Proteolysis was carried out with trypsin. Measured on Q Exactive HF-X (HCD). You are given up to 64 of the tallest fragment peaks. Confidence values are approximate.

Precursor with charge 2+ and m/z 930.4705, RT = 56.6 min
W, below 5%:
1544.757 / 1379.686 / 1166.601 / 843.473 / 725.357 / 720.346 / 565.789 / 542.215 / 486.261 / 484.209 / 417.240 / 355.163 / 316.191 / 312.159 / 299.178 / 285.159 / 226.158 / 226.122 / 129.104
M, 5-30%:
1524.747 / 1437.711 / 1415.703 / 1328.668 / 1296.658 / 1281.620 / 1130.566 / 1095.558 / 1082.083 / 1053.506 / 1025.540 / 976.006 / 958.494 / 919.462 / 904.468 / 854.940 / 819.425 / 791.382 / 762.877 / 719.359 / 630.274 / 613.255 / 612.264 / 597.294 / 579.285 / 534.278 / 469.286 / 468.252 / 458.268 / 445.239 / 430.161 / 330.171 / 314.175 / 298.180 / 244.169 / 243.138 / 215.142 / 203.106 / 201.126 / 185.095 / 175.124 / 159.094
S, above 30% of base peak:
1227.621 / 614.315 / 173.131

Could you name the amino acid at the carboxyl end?
Arginine, R.

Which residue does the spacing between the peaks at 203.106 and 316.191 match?
Taking the difference yields 113.085, in agreement with leucine or isoleucine (L/I), residue mass 113.084.

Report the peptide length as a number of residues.
A total of 17 residues.

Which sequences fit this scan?
TTLESTPPELAADIMDR - 0.99

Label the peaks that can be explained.
  175.124 y1+ +R
  534.278 y4+ +IMD
  720.346 y6+ +AD
  791.382 y7+ +A
  904.468 y8+ +L
  1130.566 y10+ +PE
  565.789 y10++
  1227.621 y11+ +P
  614.315 y11++
  1328.668 y12+ +T
  1415.703 y13+ +S
  1544.757 y14+ +E
  203.106 b2+ +TT
  316.191 b3+ +L
  445.239 b4+ +E
  185.095 b2-H2O+
  298.180 b3-H2O+
  417.240 a4+
  312.159 int(LES-H2O)
  314.175 int(ELA)
  330.171 int(LES)
  597.294 int(PELAAD)

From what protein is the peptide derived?
Cell shape-determining protein MreB (mreB, A0A1D2KDI7, Brochothrix thermosphacta), residues 265 to 281.

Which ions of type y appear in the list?
y1, y4, y6, y7, y8, y10, y11, y12, y13 and y14.

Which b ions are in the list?
b2, b3 and b4.